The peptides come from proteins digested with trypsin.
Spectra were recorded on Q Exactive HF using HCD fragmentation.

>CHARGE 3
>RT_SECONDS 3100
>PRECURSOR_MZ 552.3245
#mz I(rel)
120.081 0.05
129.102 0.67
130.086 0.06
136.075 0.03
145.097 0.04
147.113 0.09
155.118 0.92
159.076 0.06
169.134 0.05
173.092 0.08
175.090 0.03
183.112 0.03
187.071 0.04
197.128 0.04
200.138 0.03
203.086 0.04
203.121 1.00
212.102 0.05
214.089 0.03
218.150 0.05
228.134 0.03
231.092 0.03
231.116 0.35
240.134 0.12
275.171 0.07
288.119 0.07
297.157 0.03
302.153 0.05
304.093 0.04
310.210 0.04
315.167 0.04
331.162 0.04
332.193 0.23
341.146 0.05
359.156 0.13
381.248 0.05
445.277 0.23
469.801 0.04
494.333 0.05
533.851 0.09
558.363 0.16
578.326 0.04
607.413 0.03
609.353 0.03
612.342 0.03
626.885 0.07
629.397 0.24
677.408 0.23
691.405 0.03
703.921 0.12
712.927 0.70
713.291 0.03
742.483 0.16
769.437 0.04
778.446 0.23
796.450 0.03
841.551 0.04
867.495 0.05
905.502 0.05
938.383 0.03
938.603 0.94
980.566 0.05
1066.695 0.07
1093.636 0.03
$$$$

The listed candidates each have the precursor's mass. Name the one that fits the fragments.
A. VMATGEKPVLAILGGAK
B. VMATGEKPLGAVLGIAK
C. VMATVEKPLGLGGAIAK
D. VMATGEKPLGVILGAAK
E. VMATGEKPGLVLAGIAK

Answer: A
Ion matches (b and y): 19 for A, 13 for B, 9 for C, 14 for D and 13 for E.

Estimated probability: 99%
Assigned peaks: 129.10 is y1-H2O+ | 130.09 is y1-NH3+ | 145.10 is int. AT-CO | 147.11 is y1+ | 159.08 is int. TG | 169.13 is int. PV-CO | 173.09 is int. AT | 175.09 is int. MA-CO | 187.07 is int. GE | 197.13 is int. PV | 200.14 is y2-H2O+ | 203.09 is int. MA | 203.12 is a2+ | 218.15 is y2+ | 228.13 is int. LGG | 231.12 is b2+ | 275.17 is y3+ | 288.12 is int. TGE | 302.15 is b3+ | 310.21 is int. PVL | 315.17 is y4-NH3+ | 332.19 is y4+ | 359.16 is int. ATGE | 381.25 is int. PVLA | 445.28 is y5+ | 469.80 is y10++ | 494.33 is int. PVLAI | 533.85 is y11++ | 558.36 is y6+ | 607.41 is int. PVLAIL | 626.89 is y13++ | 629.40 is y7+ | 677.41 is y14++ | 703.92 is y15-H2O++ | 712.93 is y15++ | 742.48 is y8+ | 769.44 is y16-H2O++ | 778.45 is y16++ | 841.55 is y9+ | 938.60 is y10+ | 1066.70 is y11+